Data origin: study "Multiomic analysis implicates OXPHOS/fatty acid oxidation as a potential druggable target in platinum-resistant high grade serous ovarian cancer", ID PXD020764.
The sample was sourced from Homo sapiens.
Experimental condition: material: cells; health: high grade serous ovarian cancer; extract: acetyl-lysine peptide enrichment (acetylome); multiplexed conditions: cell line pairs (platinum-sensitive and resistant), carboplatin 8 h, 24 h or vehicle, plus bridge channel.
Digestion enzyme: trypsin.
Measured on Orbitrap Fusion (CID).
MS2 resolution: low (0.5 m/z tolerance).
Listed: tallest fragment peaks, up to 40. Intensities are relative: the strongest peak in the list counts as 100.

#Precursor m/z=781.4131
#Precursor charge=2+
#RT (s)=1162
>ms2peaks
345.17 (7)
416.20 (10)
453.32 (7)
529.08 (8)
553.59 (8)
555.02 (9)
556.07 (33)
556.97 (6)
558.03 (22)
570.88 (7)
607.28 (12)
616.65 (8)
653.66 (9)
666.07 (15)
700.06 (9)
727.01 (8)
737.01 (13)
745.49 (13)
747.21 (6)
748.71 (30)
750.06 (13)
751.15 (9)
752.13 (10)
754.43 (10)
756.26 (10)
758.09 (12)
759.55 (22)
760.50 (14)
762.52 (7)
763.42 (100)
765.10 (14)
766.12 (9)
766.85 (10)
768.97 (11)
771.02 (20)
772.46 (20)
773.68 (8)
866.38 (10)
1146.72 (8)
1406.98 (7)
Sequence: (tmt)-DAVTYTEHAK(ac)R
Estimated confidence: 0.90
Modifications: a TMT 6/10/11-plex tag on the N-terminus and acetylation on K10; Elemental formula: C65[13C]4H109N18[15N]O22; Theoretical neutral mass: 1560.8099 Da; Error: +1.1 ppm; Bonds covered: 1 of 10; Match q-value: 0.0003; Taxon: Homo sapiens
Peaks accounted for:
416.20 → b2 or y3
553.59 → y4
762.52 → b5-NH3
772.46 → precursor-H2O(2+)
1146.72 → y9 or b8